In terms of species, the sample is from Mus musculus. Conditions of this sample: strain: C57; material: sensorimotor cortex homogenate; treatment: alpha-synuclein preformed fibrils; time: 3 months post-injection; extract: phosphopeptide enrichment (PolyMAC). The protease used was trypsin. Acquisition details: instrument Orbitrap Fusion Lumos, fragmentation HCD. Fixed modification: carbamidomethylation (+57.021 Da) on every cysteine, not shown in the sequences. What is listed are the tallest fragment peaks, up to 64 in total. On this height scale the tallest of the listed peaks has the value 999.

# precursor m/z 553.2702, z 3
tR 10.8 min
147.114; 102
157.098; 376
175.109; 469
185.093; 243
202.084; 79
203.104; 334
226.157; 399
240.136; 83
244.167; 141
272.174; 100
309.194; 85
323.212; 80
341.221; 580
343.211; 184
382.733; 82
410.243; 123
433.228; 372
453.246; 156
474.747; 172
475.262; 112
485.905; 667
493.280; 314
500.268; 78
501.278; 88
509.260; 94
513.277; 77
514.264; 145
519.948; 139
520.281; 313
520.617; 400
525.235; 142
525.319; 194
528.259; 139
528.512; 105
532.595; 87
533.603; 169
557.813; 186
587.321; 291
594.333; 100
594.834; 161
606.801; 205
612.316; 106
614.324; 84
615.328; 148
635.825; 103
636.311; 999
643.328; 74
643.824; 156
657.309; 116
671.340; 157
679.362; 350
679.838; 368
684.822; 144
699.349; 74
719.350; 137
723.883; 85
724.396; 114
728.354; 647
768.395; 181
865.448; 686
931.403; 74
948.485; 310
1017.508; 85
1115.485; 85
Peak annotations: y1 (147.114), y2 (244.167), y3 (341.221), y6 (614.324), y7 (671.340), y8 (768.395), y9 (865.448), y9(2+) (433.228), y12(2+) (636.311), y14(2+) (728.354), y14(3+) (485.905), b2 (203.104), y2-H2O (226.157), y3-H2O (323.212), y10-H3PO4 (948.485), y10-H3PO4(2+) (474.747), y12-H3PO4(2+) (587.321), y14-H3PO4(2+) (679.362), y14-H2O(2+) (719.350), b2-H2O (185.093), b6-H2O (594.333), a2 (175.109), int. GSG (202.084), int. PSPK (410.243), int. PPGSGE (525.235)
Shortlist: {"TTPSPKT(ph)PPGSGEPPK": "very strong, 99%"}
Elemental formula: C69H113N18O27P | Precursor error: +7.7 ppm | Bonds covered: 9 of 15 | Order not shown by the fragments: P3-S4, P5-T7, S11-E13